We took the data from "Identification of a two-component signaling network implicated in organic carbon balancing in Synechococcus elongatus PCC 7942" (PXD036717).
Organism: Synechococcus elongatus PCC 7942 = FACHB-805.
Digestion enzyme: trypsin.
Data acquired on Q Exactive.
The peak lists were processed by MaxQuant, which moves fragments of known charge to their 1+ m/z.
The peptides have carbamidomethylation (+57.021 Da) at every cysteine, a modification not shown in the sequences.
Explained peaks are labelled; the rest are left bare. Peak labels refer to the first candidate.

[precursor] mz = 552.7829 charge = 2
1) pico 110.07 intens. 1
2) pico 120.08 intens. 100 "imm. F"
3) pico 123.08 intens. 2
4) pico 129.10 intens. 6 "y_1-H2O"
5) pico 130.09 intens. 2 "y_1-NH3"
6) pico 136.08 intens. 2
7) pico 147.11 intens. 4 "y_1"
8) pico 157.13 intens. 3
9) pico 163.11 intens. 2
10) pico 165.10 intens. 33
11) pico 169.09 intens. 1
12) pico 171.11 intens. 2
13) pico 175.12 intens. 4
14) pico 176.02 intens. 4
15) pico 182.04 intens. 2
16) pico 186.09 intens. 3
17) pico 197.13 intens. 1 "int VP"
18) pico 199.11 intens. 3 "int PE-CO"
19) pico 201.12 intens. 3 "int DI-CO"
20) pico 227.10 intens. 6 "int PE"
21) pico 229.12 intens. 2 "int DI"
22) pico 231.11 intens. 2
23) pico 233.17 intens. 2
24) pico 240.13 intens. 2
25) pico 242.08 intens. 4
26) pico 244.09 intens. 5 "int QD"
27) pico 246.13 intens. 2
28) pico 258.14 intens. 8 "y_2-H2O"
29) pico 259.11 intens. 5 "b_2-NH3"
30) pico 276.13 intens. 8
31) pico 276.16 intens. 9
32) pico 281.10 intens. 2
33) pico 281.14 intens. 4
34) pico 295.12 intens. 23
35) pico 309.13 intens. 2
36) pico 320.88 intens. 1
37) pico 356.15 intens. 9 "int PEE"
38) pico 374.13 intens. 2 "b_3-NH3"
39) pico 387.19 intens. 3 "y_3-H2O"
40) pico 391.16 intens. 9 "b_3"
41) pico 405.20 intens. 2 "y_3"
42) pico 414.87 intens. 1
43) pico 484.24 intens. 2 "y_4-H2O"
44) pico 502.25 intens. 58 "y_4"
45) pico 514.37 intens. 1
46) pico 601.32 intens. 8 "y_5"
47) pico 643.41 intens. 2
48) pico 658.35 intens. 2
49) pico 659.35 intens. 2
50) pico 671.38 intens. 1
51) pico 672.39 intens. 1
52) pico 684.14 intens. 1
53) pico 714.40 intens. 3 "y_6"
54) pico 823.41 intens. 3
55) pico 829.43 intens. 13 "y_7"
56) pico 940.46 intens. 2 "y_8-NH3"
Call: FQDIVPEEK
Estimated confidence: 99%
Lower-ranked matches: none
Mods: none | Formula: C50H77N11O17 | Calculated mass: 1103.5499 Da | Share of listed intensity explained: 65% | Cleavages seen: 6 of 8 | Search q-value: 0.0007 | Neutral mass: 1103.551 Da | Order taken from the database: F1-Q2